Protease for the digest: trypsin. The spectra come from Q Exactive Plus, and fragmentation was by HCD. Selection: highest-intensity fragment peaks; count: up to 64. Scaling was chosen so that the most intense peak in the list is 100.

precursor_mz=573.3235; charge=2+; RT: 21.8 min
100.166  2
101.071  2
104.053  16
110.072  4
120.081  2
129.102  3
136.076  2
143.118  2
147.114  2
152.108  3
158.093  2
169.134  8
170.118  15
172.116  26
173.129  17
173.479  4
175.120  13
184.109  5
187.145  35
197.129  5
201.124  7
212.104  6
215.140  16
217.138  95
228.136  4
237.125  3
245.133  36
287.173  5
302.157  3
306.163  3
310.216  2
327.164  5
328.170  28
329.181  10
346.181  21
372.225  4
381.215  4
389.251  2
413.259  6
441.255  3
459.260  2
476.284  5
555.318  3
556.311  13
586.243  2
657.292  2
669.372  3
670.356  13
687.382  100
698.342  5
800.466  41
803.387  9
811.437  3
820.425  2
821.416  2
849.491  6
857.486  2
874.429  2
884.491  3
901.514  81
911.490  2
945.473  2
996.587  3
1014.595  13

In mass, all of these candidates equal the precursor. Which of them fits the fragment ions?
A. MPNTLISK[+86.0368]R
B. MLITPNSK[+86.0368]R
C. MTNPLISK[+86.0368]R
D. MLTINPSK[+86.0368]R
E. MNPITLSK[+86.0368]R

The answer is MLTINPSK[+86.0368]R, option D. Number of matched b and y ions: 5 for A, 10 for B, 5 for C, 12 for D and 5 for E.

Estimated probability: 90%
Ion assignments:
mz,ion
104.05,M immonium
158.09,y_1-NH3
175.12,y_1
184.11,int NP-CO
187.15,int LT-CO
197.13,int LT-H2O
212.10,int NP
215.14,int LT
217.14,a_2
228.14,int IN
245.13,b_2
287.17,y_4²⁺
328.17,b_3-H2O
329.18,int TIN
346.18,b_3
372.23,y_2-NH3
389.25,y_2
441.26,b_4-H2O
459.26,b_4
476.28,y_3
556.31,y_4-NH3
669.37,y_5-H2O
670.36,b_6
687.38,y_5
800.47,y_6
884.49,y_7-NH3
901.51,y_7
996.59,y_8-H2O
1014.60,y_8